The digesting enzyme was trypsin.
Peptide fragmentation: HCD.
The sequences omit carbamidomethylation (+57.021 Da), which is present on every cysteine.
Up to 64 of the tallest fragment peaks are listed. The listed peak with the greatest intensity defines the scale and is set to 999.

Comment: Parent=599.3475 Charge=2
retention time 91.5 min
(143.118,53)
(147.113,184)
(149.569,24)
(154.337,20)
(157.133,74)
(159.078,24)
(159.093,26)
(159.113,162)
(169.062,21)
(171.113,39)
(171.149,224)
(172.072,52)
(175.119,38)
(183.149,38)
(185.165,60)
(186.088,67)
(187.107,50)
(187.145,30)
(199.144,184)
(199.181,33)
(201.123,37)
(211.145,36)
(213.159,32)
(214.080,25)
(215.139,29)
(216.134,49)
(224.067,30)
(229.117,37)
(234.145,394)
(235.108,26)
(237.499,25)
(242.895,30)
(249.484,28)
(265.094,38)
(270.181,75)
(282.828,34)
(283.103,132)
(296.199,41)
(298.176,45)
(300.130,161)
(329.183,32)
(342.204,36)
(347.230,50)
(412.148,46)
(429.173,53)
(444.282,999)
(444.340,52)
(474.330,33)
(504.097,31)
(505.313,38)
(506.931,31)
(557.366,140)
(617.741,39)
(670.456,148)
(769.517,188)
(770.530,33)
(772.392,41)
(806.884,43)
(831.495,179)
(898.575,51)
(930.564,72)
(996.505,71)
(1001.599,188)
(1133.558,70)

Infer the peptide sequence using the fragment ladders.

Charge 2+ and m/z 599.3475 put the neutral mass of the precursor at 1196.680 Da.

Start at 19.018 (water plus a proton) and follow the y series from the C-terminus:
y1 147.113: +128.095 = K
y2 234.145: +87.032 = S
y3 347.230: +113.085 = L/I
y4 444.282: +97.052 = P
y5 557.366: +113.084 = L/I
y6 670.456: +113.090 = L/I
y7 769.517: +99.061 = V
y8 898.575: +129.058 = E
From the last y ion to the whole peptide (MH+): 299.11 = an unassigned stretch

Stepping through the b ions from the N-terminus, beginning from a proton (1.007):
b2 172.072: +171.065 = a gap that could be G + N
b3 300.130: +128.058 = Q
b4 429.173: +129.043 = E

So far the sequence reads (171.065 Da)QEVLLPLSK, with masses in place of the unread parts. I and L are not distinguished.

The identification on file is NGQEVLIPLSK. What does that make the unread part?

Gap 171.065 -> NG (171.064)
Its calculated mass is 1196.676 Da, and the precursor gives 1196.680.

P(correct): 99%
Peaks accounted for: y(1) at 147.113, b(2) at 172.072, internal IP-CO at 183.149, internal VL-CO at 185.165, internal GQ at 186.088, internal LS at 201.123, internal IP at 211.145, internal VL at 213.159, y(2)-H2O at 216.134, internal EV at 229.117, y(2) at 234.145, y(5)-H2O^2 at 270.181, b(3)-NH3 at 283.103, internal PLS at 298.176, b(3) at 300.130, internal EVL at 342.204, y(3) at 347.230, b(4)-NH3 at 412.148, b(4) at 429.173, y(4) at 444.282, y(5) at 557.366, y(6) at 670.456, y(7) at 769.517, y(8) at 898.575